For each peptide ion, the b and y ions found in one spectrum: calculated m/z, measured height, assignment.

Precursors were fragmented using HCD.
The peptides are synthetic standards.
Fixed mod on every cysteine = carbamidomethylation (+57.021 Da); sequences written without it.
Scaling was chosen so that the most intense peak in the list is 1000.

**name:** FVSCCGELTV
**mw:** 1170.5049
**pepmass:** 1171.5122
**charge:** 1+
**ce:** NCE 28
#m/z	Height	ion
247.144	220	b2
654.237	350	b5
678.313	300	y6
711.259	180	b6
840.302	1000	b7
925.375	510	y8
953.386	750	b8
1054.433	350	b9

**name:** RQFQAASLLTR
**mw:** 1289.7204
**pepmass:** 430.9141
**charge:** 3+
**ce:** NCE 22
#m/z	Height	ion
175.119	47	y1
251.671	47	y4++
276.167	174	y2
280.651	395	b4++
285.167	58	b2
295.187	70	y5++
316.169	326	b5++
330.706	58	y6++
351.688	105	b6++
389.251	640	y3
395.204	70	b7++
432.235	163	b3
502.335	302	y4
560.294	349	b4
589.367	1000	y5
631.331	651	b5
660.404	407	y6
702.368	186	b6
731.441	233	y7
789.400	140	b7
902.484	23	b8

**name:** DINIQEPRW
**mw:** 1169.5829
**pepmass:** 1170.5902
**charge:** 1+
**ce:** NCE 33
#m/z	Height	ion
229.118	60	b2
343.161	360	b3
456.245	160	b4
458.251	1000	y3
584.304	40	b5
587.294	40	y4
713.346	70	b6
715.352	30	y5
828.436	40	y6
942.479	20	y7
966.500	70	b8
1055.563	400	y8

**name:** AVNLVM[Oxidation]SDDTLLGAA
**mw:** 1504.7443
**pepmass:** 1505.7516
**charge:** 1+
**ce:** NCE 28
#m/z	Height	ion
171.113	90	b2
285.156	380	b3
398.240	810	b4
497.308	760	b5
644.344	740	b6
731.376	260	b7
846.403	300	b8
961.430	440	b9
1009.451	170	y10
1062.477	1000	b10
1175.561	810	b11
1288.645	440	b12
1345.667	230	b13
1416.704	170	b14

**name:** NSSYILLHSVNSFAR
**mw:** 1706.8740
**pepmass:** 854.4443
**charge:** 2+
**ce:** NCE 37
#m/z	Height	ion
175.119	270	y1
202.082	680	b2
289.114	210	b3
452.178	180	b4
459.233	120	y8++
480.257	60	y4
565.262	130	b5
594.299	160	y5
678.346	60	b6
693.368	210	y6
780.400	660	y7
917.459	1000	y8
1030.543	590	y9
1143.627	620	y10
1256.711	220	y11
1419.774	90	y12

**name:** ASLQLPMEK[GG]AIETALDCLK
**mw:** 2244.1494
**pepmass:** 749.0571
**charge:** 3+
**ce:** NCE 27
#m/z	Height	ion
147.113	40	y1
159.076	30	b2
260.197	10	y2
272.160	30	b3
400.219	130	b4
410.715	10	y7++
420.228	50	y3
513.303	170	b5
535.254	80	y4
556.792	10	b9++
592.311	30	b10++
648.339	150	y5
688.366	30	y11++
713.374	20	b12++
719.376	110	y6
741.396	10	b7
752.887	30	y12++
763.898	10	b13++
799.416	10	b14++
818.408	30	y13++
820.423	210	y7
866.934	1000	y14++
870.439	20	b8
923.476	350	y15++
949.466	270	y8
987.505	80	y16++
1044.047	30	y17++
1062.550	90	y9
1112.577	10	b9
1133.587	60	y10
1183.614	40	b10
1296.698	10	b11
1375.725	10	y11

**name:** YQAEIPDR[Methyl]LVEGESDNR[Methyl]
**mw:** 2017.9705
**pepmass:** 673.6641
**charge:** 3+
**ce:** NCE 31
#m/z	Height	ion
189.135	20	y1
292.129	280	b2
303.178	220	y2
363.166	70	b3
492.209	40	b4
505.237	30	y4
601.810	80	y10++
659.323	10	y11++
691.301	50	y6
707.850	450	y12++
764.392	210	y13++
820.343	40	y7
828.913	220	y14++
864.432	1000	y15++
919.412	20	y8
928.461	30	y16++
1032.496	10	y9

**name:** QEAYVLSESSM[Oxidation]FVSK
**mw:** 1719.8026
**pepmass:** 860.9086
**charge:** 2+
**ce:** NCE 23
#m/z	Height	ion
147.113	38	y1
234.145	302	y2
258.108	302	b2
329.146	264	b3
333.213	57	y3
480.282	132	y4
492.209	264	b4
591.277	340	b5
704.361	226	b6
714.349	76	y6
801.381	321	y7
930.424	302	y8
1017.456	924	y9
1130.540	1000	y10
1229.608	377	y11
1392.672	170	y12
1463.709	76	y13

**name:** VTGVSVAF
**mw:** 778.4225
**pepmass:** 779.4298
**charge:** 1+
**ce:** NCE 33
#m/z	Height	ion
166.086	230	y1
201.123	378	b2
237.123	446	y2
258.145	1000	b3
357.213	432	b4
444.245	554	b5
543.314	243	b6

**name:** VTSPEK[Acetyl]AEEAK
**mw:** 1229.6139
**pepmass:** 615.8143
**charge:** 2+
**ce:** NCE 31
#m/z	Height	ion
147.113	50	y1
201.123	150	b2
218.150	130	y2
347.193	40	y3
423.714	10	y7++
472.240	1000	y8++
476.235	60	y4
515.756	350	y9++
547.272	150	y5
566.280	10	y10++
717.378	170	y6
846.420	130	y7
943.473	460	y8
1030.505	380	y9
1131.553	70	y10

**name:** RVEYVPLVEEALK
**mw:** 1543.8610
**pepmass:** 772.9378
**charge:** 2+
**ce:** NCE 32
#m/z	Height	ion
147.113	670	y1
256.177	30	b2
260.197	620	y2
331.234	390	y3
372.706	340	b6++
385.219	130	b3
429.248	170	b7++
460.277	280	y4
478.782	570	b8++
543.303	370	b9++
548.283	110	b4
589.319	200	y5
607.824	170	b10++
643.343	60	b11++
647.351	1000	b5
688.388	80	y6
744.404	20	b6
801.472	20	y7
857.488	830	b7
898.524	220	y8
956.556	590	b8
997.593	20	y9
1085.599	440	b9
1160.656	40	y10
1214.642	430	b10
1285.679	570	b11
1289.699	10	y11
1388.767	30	y12
1398.763	280	b12

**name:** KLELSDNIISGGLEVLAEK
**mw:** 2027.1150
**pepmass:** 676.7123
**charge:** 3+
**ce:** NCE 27
#m/z	Height	ion
147.113	30	y1
276.155	30	y2
347.193	100	y3
371.229	20	b3
400.711	40	b7++
457.253	90	b8++
458.261	30	y9++
460.277	90	y4
484.313	40	b4
501.777	60	y10++
513.795	40	b9++
557.311	90	b10++
558.319	80	y11++
559.345	100	y5
571.345	20	b5
614.333	30	b12++
686.372	60	b6
688.388	180	y6
735.396	20	b14++
784.930	20	b15++
800.415	510	b7
858.493	170	y8
913.499	920	b8
915.515	480	y9
1002.547	1000	y10
1026.583	150	b9
1113.615	20	b10
1115.631	170	y11
1227.658	40	b12

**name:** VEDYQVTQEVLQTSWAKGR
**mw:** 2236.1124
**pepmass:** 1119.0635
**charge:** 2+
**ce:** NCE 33
#m/z	Height	ion
175.119	60	y1
229.118	130	b2
232.140	130	y2
344.145	360	b3
360.235	90	y3
431.272	160	y4
507.209	80	b4
617.352	100	y5
635.267	260	b5
704.384	140	y6
734.336	140	b6
805.432	280	y7
933.490	280	y8
963.442	60	b8
1005.008	50	y17++
1046.574	510	y9
1092.484	70	b9
1145.643	360	y10
1274.685	380	y11
1402.744	330	y12
1503.791	1000	y13
1602.860	380	y14
1730.918	80	y15

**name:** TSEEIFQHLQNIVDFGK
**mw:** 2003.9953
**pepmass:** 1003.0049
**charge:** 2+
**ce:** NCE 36
#m/z	Height	ion
147.113	340	y1
189.087	290	b2
204.134	930	y2
318.130	270	b3
351.203	1000	y3
447.172	740	b4
466.230	610	y4
560.256	210	b5
565.298	280	y5
585.817	30	y10++
664.318	40	b11++
678.382	80	y6
707.325	60	b6
723.380	30	y12++
770.394	10	b13++
792.425	110	y7
835.383	40	b7
920.484	90	y8
972.442	160	b8
1033.568	120	y9
1085.526	110	b9
1170.627	130	y10
1213.585	80	b10
1298.685	20	y11
1327.628	120	b11
1440.712	50	b12
1445.754	50	y12
1539.780	20	b13
1654.807	20	b14